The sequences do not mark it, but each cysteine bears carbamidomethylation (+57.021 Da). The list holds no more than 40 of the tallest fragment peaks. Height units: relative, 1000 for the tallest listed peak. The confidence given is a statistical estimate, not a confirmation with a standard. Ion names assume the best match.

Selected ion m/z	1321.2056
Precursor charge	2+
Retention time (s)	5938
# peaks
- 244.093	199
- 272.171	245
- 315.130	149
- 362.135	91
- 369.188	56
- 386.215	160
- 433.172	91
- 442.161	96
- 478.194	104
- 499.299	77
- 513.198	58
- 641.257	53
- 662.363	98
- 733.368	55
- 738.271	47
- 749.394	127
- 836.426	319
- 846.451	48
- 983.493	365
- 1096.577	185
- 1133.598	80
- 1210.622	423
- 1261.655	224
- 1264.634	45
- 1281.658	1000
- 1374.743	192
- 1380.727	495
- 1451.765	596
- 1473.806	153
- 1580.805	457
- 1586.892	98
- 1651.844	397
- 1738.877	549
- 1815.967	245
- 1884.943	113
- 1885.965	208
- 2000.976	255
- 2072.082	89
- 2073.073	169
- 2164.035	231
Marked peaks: 733.368 -> y7, 846.451 -> y8 +I, 1133.598 -> y11 +STV, 1261.655 -> y13 +GA, 1374.743 -> y14 +L, 1473.806 -> y15 +V, 1586.892 -> y16 +I, 1815.967 -> y19 +GGD, 2073.073 -> y21 +WA
Ranking:
  TSLPAVWAGGDIVLGASTVILAMGEGR | high
Modified residues: none; Formula: C117H193N31O36S; Calculated monoisotopic mass: 2640.3945 Da; Share of listed intensity explained: 15%; Cleavages seen: 9 of 26; Protein match: NADPH-dependent glutamate synthase (sudA, A0A0B7GTF1); Residues: 461-487
Likely also present: DGAAYYDFSAEAVANLFSSYINPR, 2+, precursor 1321.12. Ions: 244.093 -> b3, 272.171 -> y2, 315.130 -> b4, 386.215 -> y3, 478.194 -> b5, 499.299 -> y4, 641.257 -> b6, 662.363 -> y5, 749.394 -> y6, 836.426 -> y7, 983.493 -> y8, 1096.577 -> y9, 1210.622 -> y10, 1281.658 -> y11, 1380.727 -> y12, 1451.765 -> y13, 1580.805 -> y14, 1651.844 -> y15, 1738.877 -> y16, 2000.976 -> y18, 2164.035 -> y19

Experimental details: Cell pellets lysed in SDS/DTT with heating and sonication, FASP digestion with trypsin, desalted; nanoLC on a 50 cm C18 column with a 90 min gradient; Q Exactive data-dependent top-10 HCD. Experimental condition: organism: Treponema phagedenis; material: cell pellet. Protease for the digest: trypsin. The spectra were recorded on Q Exactive.